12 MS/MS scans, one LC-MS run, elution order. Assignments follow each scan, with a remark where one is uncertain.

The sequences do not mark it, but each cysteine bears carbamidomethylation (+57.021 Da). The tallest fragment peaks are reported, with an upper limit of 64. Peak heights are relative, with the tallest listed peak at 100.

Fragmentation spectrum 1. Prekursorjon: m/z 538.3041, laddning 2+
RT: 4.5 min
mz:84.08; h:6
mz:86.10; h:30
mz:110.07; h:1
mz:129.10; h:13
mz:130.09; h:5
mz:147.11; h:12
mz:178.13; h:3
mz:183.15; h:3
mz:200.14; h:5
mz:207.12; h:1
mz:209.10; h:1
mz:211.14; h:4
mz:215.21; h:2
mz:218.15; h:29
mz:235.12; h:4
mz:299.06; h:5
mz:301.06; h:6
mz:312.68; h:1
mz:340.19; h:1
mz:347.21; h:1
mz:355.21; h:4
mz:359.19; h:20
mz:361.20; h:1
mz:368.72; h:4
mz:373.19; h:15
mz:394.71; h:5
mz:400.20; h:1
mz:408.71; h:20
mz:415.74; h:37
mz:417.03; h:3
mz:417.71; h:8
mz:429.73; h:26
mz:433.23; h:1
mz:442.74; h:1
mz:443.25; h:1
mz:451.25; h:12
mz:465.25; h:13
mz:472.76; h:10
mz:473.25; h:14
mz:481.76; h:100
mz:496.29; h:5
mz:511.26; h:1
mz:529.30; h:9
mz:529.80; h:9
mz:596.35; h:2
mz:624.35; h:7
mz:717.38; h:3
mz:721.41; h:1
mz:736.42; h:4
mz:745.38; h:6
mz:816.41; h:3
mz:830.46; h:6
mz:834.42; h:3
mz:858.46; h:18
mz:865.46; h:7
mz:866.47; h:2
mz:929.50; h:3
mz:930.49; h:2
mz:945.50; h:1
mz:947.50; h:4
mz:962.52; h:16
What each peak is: 147.11 y1 +K; 218.15 y2 +A; 355.21 y3 +H; 736.42 y6 +RQP; 368.72 y6²⁺; 865.46 y7 +E; 433.23 y7²⁺; 962.52 y8 +P; 481.76 y8²⁺; 211.14 b2 +IP; 340.19 b3 +E; 496.29 b4 +R; 624.35 b5 +Q; 312.68 b5²⁺; 721.41 b6 +P; 361.20 b6²⁺; 858.46 b7 +H; 429.73 b7²⁺; 929.50 b8 +A; 465.25 b8²⁺; 129.10 y1-H2O; 130.09 y1-NH3; 200.14 y2-H2O; 945.50 y8-NH3; 472.76 y8-H2O²⁺; 473.25 y8-NH3²⁺; 183.15 a2; 596.35 a5; 830.46 a7; 529.30 prec-H2O²⁺; 529.80 prec-NH3²⁺; 207.12 int(PH-CO); 209.10 int(HA); 235.12 int(PH); 511.26 int(PERQ); 745.38 int(PERQPH); 84.08 imm. K-NH3; 86.10 imm. L/I; 110.07 imm. H
Rank 1: IPERQPHAK
Estimated probability: 99%
Other possibilities: none found

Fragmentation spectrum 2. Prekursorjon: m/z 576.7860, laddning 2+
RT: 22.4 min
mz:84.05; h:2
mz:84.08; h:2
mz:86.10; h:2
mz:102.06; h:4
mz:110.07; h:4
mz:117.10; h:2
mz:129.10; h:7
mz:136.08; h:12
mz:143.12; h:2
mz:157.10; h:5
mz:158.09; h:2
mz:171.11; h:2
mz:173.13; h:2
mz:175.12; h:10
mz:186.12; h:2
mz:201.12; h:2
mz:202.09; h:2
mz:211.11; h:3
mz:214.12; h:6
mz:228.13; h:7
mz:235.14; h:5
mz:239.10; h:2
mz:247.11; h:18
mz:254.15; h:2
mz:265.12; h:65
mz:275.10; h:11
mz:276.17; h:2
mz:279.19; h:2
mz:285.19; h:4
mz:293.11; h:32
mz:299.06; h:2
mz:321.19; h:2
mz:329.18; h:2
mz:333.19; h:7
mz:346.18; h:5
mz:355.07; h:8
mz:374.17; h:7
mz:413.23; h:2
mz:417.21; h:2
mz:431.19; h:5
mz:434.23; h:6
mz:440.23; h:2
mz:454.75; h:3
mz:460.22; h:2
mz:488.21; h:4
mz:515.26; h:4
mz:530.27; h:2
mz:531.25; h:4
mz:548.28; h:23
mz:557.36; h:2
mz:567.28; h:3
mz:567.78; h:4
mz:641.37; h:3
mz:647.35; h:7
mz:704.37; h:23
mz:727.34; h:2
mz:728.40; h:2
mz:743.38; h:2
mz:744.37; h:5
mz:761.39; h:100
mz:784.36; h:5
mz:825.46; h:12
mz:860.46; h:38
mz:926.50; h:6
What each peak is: 175.12 y1 +R; 276.17 y2 +T; 333.19 y3 +G; 434.23 y4 +T; 548.28 y5 +N; 647.35 y6 +V; 704.37 y7 +G; 761.39 y8 +G; 860.46 y9 +V; 293.11 b2 +EY; 158.09 y1-NH3; 417.21 y4-NH3; 530.27 y5-H2O; 531.25 y5-NH3; 743.38 y8-H2O; 744.37 y8-NH3; 275.10 b2-H2O; 374.17 b3-H2O; 431.19 b4-H2O; 488.21 b5-H2O; 102.06 a1; 265.12 a2; 567.78 prec-H2O²⁺; 129.10 int(VG-CO); 157.10 int(VG); 186.12 int(VN-CO); 214.12 int(VN); 84.05 imm. E-H2O; 136.08 imm. Y
Rank 1: EYVGGVNTGTR
Estimated probability: 99%
Other possibilities: none found

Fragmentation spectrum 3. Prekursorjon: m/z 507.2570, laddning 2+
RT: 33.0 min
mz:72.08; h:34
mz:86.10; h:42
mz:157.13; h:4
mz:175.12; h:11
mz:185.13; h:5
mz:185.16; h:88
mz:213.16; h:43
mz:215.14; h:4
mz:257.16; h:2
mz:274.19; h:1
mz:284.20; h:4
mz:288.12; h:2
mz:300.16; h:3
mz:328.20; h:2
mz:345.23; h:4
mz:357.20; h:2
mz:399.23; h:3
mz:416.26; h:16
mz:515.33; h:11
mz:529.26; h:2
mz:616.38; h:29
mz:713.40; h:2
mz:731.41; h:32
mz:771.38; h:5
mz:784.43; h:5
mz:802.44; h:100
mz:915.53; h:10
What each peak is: 175.12 y1 +R; 771.38 y7; 300.16 b3 +LEG; 215.14 a2; 86.10 imm. L/I
Rank 1: LEGTGYFAR
Estimated probability: 90%
Other possibilities: none found
Further peaks fit a co-eluting peptide: VLADTVAAVR (2+, m/z 507.80): 213.16 b2; 274.19 y2; 284.20 b3; 345.23 y3; 416.26 y4; 515.33 y5; 616.38 y6; 731.41 y7; 802.44 y8; 915.53 y9

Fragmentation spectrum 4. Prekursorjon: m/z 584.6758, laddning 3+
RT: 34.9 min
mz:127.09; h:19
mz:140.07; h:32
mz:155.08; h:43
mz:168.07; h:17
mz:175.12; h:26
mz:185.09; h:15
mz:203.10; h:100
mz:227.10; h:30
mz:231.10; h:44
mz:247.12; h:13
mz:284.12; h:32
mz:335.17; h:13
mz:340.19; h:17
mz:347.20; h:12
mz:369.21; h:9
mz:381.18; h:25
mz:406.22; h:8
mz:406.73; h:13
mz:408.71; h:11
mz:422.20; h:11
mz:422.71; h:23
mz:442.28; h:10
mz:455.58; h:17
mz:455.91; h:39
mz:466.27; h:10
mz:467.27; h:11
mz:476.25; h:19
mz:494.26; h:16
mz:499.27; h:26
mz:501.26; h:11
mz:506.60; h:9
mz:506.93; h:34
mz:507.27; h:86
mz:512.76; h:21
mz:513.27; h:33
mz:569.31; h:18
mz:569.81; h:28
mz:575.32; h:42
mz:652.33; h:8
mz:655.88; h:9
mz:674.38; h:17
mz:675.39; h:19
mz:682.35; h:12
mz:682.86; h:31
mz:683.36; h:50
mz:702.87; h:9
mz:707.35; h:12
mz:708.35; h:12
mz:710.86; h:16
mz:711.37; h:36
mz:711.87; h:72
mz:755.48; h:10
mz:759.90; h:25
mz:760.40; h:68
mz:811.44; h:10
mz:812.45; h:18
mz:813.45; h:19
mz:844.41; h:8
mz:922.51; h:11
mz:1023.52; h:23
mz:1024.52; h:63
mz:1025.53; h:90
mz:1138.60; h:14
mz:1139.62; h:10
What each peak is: 175.12 y1 +R; 442.28 y4 +PVA; 755.48 y7 +VTL; 499.27 b8²⁺; 655.88 b11²⁺ +VTL
Rank 1: VLREERVDVTLPVAR
Estimated probability: 60%
Other possibilities: anything else (40%)

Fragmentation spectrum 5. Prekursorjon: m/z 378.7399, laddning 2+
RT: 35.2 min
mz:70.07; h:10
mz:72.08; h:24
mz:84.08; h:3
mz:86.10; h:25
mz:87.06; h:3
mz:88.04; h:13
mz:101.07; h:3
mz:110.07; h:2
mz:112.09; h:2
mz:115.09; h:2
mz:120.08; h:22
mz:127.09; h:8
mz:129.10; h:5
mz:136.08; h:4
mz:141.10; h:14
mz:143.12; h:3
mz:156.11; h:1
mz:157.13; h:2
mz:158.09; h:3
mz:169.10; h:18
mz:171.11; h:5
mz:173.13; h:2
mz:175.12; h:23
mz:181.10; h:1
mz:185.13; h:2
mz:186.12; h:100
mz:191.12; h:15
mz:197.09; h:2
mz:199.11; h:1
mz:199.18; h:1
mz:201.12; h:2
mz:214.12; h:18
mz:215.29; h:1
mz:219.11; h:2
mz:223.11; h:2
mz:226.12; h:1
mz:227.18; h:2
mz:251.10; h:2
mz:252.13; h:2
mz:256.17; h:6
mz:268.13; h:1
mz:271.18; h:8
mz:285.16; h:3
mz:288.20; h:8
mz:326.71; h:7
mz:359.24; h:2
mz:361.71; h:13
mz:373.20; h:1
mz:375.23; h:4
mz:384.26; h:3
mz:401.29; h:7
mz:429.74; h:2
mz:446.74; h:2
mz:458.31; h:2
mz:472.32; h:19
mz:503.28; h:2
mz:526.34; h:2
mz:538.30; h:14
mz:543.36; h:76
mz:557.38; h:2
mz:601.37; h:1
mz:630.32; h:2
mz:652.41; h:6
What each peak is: 175.12 y1 +R; 288.20 y2 +L; 401.29 y3 +L; 472.32 y4 +A; 543.36 y5 +A; 214.12 b2 +NV; 285.16 b3 +A; 158.09 y1-NH3; 271.18 y2-NH3; 384.26 y3-NH3; 526.34 y5-NH3; 197.09 b2-NH3; 268.13 b3-NH3; 87.06 a1; 186.12 a2; 143.12 int(VA-CO); 157.13 int(AL-CO); 171.11 int(VA); 185.13 int(AL); 199.18 int(LL-CO); 227.18 int(LL); 256.17 int(AAL); 72.08 imm. V; 86.10 imm. L/I; 112.09 imm. R-NH3
Rank 1: NVAALLR
Estimated probability: 99%
Other possibilities: none found

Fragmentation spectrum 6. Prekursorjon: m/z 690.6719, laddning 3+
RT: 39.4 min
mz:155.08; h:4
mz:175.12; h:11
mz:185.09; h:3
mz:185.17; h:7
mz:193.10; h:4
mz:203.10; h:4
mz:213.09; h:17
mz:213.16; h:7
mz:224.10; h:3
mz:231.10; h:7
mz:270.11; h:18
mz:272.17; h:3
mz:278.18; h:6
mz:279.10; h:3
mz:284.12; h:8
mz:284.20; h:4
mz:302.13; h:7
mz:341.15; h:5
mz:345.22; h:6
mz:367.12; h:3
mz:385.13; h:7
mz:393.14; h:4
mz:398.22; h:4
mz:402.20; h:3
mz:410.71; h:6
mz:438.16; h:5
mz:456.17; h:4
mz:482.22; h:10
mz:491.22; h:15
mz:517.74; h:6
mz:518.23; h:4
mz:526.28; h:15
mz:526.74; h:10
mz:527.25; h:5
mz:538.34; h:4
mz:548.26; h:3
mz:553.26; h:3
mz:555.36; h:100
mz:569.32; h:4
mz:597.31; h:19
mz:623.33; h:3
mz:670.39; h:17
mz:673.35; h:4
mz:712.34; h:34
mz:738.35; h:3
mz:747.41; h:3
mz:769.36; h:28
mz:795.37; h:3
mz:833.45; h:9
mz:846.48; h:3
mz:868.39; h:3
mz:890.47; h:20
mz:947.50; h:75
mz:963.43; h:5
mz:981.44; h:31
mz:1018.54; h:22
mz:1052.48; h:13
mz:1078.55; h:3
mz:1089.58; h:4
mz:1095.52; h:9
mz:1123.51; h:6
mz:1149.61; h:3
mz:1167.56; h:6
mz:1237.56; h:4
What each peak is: 175.12 y1 +R; 345.22 y3 +GI; 555.36 y5 +PL; 278.18 y5²⁺; 670.39 y6 +D; 833.45 y7 +Y; 890.47 y8 +G; 947.50 y9 +G; 1018.54 y10 +A; 1089.58 y11 +A; 398.22 b4; 526.28 b5 +Q; 597.31 b6 +A; 712.34 b7 +D; 769.36 b8 +G; 981.44 b10 +PD; 491.22 b10²⁺; 1052.48 b11 +A; 526.74 b11²⁺; 1123.51 b12 +A; 1237.56 b14 +GG; 538.34 y5-NH3; 963.43 b10-H2O; 482.22 b10-H2O²⁺; 517.74 b11-H2O²⁺; 518.23 b11-NH3²⁺; 553.26 b12-H2O²⁺; 569.32 a6; 1095.52 a12; 155.08 int(GP); 185.09 int(PS); 213.09 int(PD); 270.11 int(DGP); 279.10 int(YD); 284.12 int(PDA); 284.20 int(LGI); 341.15 int(ADGP); 385.13 int(DGPD); 393.14 int(GGYD)
Rank 1: RGPSQADGPDAAGGYDPLGIR
Estimated probability: 99%
Other possibilities: none found

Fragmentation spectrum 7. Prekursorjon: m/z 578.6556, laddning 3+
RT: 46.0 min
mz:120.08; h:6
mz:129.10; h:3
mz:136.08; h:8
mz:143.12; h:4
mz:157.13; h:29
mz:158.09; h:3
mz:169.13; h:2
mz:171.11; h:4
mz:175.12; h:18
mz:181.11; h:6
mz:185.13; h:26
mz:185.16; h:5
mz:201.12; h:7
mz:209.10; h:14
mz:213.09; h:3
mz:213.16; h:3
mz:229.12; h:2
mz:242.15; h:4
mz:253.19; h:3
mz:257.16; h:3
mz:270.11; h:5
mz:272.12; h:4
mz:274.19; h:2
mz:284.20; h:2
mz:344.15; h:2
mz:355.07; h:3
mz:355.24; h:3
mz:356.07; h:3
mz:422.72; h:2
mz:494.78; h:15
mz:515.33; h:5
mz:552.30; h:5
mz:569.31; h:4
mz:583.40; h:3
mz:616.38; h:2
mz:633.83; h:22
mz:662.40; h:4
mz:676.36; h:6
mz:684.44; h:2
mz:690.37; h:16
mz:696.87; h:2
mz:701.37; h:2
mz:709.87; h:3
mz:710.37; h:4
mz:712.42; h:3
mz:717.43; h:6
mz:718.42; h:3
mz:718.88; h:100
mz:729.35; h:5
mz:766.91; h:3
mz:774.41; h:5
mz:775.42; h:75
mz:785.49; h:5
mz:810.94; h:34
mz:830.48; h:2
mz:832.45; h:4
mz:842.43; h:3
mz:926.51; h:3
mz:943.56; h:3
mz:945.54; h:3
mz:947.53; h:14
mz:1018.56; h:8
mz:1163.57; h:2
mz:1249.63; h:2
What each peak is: 175.12 y1 +R; 274.19 y2 +V; 515.33 y5 +GAL; 616.38 y6 +T; 717.43 y7 +T; 832.45 y8 +D; 494.78 y9²⁺ +R; 552.30 y10²⁺ +D; 633.83 y11²⁺ +Y; 690.37 y12²⁺ +L; 718.88 y13²⁺ +G; 775.42 y14²⁺ +I; 810.94 y15²⁺ +A; 185.13 b2 +LA; 355.24 b4 +IG; 158.09 y1-NH3; 257.16 y2-NH3; 1249.63 y11-NH3; 709.87 y13-H2O²⁺; 710.37 y13-NH3²⁺; 766.91 y14-NH3²⁺; 157.13 a2; 143.12 int(IG-CO); 171.11 int(IG); 185.16 int(LV-CO); 213.16 int(LV); 242.15 int(AIG); 284.20 int(IGL); 136.08 imm. Y
Rank 1: LAIGLYDRDTTGALVR
Estimated probability: 99%
Other possibilities: none found

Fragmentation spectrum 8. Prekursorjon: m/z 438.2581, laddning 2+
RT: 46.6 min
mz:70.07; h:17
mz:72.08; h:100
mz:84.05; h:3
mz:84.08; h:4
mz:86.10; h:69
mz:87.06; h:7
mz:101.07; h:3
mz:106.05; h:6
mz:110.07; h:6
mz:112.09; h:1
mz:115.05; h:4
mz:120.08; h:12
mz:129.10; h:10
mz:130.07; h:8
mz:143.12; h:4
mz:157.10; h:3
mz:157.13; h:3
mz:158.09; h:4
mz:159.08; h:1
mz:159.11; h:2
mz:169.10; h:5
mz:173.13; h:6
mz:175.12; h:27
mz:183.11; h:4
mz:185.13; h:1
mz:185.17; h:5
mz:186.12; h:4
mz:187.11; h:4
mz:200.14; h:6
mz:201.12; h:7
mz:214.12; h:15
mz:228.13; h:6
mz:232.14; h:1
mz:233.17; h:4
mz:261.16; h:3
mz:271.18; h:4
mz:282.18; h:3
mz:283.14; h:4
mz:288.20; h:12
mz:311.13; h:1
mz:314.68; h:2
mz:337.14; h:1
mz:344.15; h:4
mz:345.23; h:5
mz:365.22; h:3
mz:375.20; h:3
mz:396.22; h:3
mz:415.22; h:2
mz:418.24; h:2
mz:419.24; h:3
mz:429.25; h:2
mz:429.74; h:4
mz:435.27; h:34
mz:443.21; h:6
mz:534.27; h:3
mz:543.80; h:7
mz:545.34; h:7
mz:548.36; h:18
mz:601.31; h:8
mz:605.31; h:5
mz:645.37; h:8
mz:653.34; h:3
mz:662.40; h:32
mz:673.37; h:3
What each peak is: 175.12 y1 +R; 288.20 y2 +L; 435.27 y3 +F; 548.36 y4 +L; 662.40 y5 +N; 115.05 b2 +GG; 214.12 b3 +V; 158.09 y1-NH3; 271.18 y2-NH3; 418.24 y3-NH3; 645.37 y5-NH3; 311.13 b4-NH3; 87.06 a2; 186.12 a3; 429.25 prec-H2O²⁺; 429.74 prec-NH3²⁺; 129.10 int(GV-CO); 157.10 int(GV); 200.14 int(NL-CO); 228.13 int(NL); 233.17 int(LF-CO); 261.16 int(LF); 375.20 int(NLF); 72.08 imm. V; 86.10 imm. L/I; 112.09 imm. R-NH3; 120.08 imm. F
Rank 1: GGVNLFLR
Estimated probability: 99%
Other possibilities: none found

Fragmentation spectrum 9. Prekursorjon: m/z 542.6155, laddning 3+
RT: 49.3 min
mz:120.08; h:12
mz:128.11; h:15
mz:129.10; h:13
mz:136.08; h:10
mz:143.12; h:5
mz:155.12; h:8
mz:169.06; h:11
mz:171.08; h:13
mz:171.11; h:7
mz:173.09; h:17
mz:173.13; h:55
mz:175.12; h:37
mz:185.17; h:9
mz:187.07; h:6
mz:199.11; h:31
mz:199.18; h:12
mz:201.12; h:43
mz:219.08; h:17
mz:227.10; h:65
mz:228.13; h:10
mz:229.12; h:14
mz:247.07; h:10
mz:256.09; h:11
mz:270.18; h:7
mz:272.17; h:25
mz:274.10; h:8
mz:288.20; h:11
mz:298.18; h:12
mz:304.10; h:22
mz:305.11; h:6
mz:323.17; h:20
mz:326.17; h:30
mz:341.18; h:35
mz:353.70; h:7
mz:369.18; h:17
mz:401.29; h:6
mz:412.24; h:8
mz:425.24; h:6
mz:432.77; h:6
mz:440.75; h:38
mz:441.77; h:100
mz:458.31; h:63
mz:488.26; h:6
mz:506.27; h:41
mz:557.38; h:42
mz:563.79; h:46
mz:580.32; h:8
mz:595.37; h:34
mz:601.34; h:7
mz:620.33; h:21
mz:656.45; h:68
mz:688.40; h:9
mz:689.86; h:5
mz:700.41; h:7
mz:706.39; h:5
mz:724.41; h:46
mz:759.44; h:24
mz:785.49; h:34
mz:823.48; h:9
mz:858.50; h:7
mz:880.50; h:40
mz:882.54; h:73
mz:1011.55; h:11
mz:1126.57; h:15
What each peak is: 175.12 y1 +R; 288.20 y2 +I; 401.29 y3 +I; 458.31 y4 +G; 595.37 y5 +H; 298.18 y5²⁺; 724.41 y6 +E; 823.48 y7 +V; 412.24 y7²⁺; 880.50 y8 +G; 440.75 y8²⁺; 1011.55 y9 +M; 506.27 y9²⁺; 1126.57 y10 +D; 563.79 y10²⁺; 620.33 y11²⁺ +I; 187.07 b2 +EG; 274.10 b3 +S; 706.39 y6-H2O; 353.70 y6-H2O²⁺; 169.06 b2-H2O; 256.09 b3-H2O; 369.18 b4-H2O; 304.10 int(DMG)
Rank 1: EGSLIDMGVEHGIIR
Estimated probability: 99%
Other possibilities: none found
Further peaks fit a co-eluting peptide: VLGLVLAGGAGR (2+, m/z 541.84): 270.18 b3; 488.26 y6; 601.34 y7; 700.41 y8

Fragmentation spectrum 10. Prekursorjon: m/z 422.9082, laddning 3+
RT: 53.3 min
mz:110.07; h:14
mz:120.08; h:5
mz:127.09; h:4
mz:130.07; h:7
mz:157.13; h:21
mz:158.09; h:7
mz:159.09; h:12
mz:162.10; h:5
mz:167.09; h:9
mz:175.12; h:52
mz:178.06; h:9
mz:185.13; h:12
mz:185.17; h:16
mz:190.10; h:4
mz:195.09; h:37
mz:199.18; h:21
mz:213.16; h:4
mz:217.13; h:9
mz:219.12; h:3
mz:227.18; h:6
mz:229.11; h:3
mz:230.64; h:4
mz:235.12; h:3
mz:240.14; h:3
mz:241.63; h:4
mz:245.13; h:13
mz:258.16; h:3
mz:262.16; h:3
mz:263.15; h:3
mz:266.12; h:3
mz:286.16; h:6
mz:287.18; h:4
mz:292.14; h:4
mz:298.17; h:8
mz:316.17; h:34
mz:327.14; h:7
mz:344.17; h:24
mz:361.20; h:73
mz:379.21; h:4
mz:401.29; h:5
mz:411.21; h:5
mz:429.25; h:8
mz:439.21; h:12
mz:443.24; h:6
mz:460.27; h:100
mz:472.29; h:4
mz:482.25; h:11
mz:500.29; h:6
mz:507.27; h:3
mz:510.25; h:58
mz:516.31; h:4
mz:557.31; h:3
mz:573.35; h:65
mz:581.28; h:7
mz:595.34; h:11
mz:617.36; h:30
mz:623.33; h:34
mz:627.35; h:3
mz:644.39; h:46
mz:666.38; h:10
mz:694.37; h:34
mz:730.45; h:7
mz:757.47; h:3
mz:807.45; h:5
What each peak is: 175.12 y1 +R; 361.20 y2 +W; 460.27 y3 +V; 230.64 y3²⁺; 573.35 y4 +L; 287.18 y4²⁺; 644.39 y5 +A; 757.47 y6 +L; 195.09 b2 +GH; 292.14 b3 +P; 439.21 b4 +F; 510.25 b5 +A; 623.33 b6 +L; 694.37 b7 +A; 807.45 b8 +L; 158.09 y1-NH3; 344.17 y2-NH3; 443.24 y3-NH3; 167.09 a2; 411.21 a4; 482.25 a5; 595.34 a6; 666.38 a7; 157.13 int(AL-CO); 185.13 int(AL); 185.17 int(LV-CO); 213.16 int(LV); 217.13 int(PF-CO); 235.12 int(HP); 245.13 int(PF); 258.16 int(VW-CO); 286.16 int(VW); 316.17 int(PFA); 429.25 int(PFAL); 500.29 int(PFALA); 110.07 imm. H; 120.08 imm. F; 159.09 imm. W
Rank 1: GHPFALALVWR
Estimated probability: 99%
Other possibilities: none found

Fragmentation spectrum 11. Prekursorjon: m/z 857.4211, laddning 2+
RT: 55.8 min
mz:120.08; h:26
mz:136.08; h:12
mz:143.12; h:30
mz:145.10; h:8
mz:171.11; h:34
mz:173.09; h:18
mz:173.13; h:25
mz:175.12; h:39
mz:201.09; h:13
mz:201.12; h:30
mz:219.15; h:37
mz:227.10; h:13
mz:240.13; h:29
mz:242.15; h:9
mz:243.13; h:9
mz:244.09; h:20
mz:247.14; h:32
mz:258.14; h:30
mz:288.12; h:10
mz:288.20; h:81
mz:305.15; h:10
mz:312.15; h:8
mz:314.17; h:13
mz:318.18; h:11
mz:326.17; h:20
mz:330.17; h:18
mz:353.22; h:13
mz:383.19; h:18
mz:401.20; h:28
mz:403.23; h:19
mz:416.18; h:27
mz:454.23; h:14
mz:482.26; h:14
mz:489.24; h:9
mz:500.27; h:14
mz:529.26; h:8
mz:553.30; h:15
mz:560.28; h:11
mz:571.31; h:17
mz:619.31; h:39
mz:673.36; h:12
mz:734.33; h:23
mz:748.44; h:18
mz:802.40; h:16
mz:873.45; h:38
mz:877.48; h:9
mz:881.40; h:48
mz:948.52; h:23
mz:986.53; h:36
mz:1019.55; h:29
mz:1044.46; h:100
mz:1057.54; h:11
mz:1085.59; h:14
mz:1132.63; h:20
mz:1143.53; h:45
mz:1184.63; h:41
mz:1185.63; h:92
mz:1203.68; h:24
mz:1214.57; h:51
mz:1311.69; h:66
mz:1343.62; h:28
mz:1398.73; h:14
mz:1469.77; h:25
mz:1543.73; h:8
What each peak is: 175.12 y1 +R; 288.20 y2 +L; 403.23 y3 +D; 619.31 y5 +TD; 734.33 y6 +D; 881.40 y7 +F; 1044.46 y8 +Y; 1143.53 y9 +V; 1214.57 y10 +A; 1343.62 y11 +E; 1543.73 y13 +SL; 171.11 b2 +AV; 258.14 b3 +S; 500.27 b5 +LE; 571.31 b6 +A; 240.13 b3-H2O; 353.22 b4-H2O; 482.26 b5-H2O; 553.30 b6-H2O; 143.12 a2; 173.09 int(EA-CO); 173.13 int(SL-CO); 201.09 int(EA); 201.12 int(SL); 243.13 int(LE); 312.15 int(SLE-H2O); 314.17 int(LEA); 330.17 int(SLE); 401.20 int(SLEA); 120.08 imm. F; 136.08 imm. Y
Rank 1: AVSLEAVYFDTDDLR
Estimated probability: 99%
Other possibilities: none found

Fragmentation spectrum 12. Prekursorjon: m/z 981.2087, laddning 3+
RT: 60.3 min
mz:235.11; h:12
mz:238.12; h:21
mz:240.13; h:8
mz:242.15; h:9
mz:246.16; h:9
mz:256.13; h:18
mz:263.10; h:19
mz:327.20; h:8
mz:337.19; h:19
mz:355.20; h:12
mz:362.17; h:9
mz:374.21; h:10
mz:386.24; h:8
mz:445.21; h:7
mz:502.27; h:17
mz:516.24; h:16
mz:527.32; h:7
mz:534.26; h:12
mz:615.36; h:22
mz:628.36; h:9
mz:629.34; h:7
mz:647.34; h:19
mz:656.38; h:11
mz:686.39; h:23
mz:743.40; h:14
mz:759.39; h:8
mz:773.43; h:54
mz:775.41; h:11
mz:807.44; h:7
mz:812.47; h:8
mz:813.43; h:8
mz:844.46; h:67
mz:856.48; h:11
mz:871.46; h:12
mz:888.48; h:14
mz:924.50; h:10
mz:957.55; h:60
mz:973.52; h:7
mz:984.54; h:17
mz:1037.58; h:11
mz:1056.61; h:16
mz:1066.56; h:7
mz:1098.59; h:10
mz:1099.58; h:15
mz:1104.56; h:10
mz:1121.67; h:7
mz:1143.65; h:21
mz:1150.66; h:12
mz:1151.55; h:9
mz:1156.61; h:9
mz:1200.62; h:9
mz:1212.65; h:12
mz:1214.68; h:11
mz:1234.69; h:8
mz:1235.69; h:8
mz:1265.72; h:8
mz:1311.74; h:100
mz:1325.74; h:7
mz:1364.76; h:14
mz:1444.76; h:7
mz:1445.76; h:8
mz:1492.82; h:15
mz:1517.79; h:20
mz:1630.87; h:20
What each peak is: 246.16 y2 +AR; 374.21 y3 +Q; 502.27 y4 +Q; 615.36 y5 +L; 686.39 y6 +A; 773.43 y7 +S; 844.46 y8 +A; 957.55 y9 +L; 1056.61 y10 +V; 1143.65 y11 +S; 1214.68 y12 +A; 1311.74 y13 +P; 656.38 y13²⁺; 263.10 b2 +DF; 362.17 b3 +V; 534.26 b5 +TA; 647.34 b6 +L; 775.41 b7 +Q; 888.48 b8 +L; 1104.56 b10 +DT; 1517.79 b14; 759.39 b14²⁺; 1630.87 b15 +I; 445.21 b4-H2O; 516.24 b5-H2O; 629.34 b6-H2O; 871.46 b8-NH3; 235.11 a2; 238.12 int(PAS-H2O); 242.15 int(LQ); 256.13 int(PAS); 355.20 int(PASV)
Rank 1: DFVTALQLDTKLDGIPASVLASALQQAR
Estimated probability: 99%
Other possibilities: none found

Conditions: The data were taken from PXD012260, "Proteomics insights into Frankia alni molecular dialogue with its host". The sample was prepared from Frankia alni ACN14a. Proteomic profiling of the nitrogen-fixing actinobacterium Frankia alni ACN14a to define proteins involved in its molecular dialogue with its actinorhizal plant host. Sample details: strain: ACN14a. The digestion used trypsin. MS/MS acquired on Q Exactive.